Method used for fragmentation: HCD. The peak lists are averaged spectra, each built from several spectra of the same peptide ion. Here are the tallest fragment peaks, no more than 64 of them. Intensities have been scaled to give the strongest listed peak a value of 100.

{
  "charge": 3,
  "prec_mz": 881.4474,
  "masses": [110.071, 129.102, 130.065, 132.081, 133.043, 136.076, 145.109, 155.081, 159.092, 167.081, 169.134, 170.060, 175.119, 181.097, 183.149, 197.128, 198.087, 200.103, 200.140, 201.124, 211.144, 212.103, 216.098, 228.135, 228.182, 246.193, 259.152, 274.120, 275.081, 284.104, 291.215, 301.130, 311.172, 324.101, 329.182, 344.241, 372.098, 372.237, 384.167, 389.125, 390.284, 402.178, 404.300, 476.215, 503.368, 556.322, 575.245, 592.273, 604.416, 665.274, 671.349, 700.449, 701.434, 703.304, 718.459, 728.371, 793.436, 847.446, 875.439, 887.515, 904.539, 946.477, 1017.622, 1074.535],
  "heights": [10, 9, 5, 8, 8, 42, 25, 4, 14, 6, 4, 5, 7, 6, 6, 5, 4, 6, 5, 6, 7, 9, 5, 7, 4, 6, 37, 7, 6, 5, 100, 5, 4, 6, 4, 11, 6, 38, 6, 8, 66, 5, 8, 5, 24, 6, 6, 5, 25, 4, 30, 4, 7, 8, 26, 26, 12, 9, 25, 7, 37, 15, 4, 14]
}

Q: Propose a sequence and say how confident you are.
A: [iTRAQ4plex]-NIPSDGFAQYC[Carbamidomethyl]NNIWNTIVK[iTRAQ4plex]
Posterior probability: 99%

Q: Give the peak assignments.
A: 291.215 is y1; 390.284 is y2; 503.368 is y3; 604.416 is y4; 718.459 is y5; 904.539 is y6; 1017.622 is y7; 259.152 is b1; 372.237 is b2; 556.322 is b4; 671.349 is b5; 728.371 is b6; 875.439 is b7; 946.477 is b8; 1074.535 is b9; 700.449 is y5-H2O; 701.434 is y5-NH3; 887.515 is y6-NH3; 344.241 is a2; 847.446 is a7; 183.149 is internal IP-CO; 198.087 is internal NT-H2O; 200.103 is internal AQ; 200.140 is internal NI-CO; 211.144 is internal IP; 216.098 is internal NT; 228.135 is internal NI; 275.081 is internal C[Carbamidomethyl]N; 301.130 is internal WN; 311.172 is internal NTI-H2O; 324.101 is internal YC[Carbamidomethyl]; 329.182 is internal NTI; 384.167 is internal WNT-H2O; 389.125 is internal C[Carbamidomethyl]NN; 402.178 is internal WNT; 575.245 is internal PSDGFA; 133.043 is imm C(cam); 136.076 is imm Y; 159.092 is imm W; 145.109 is cleaved tag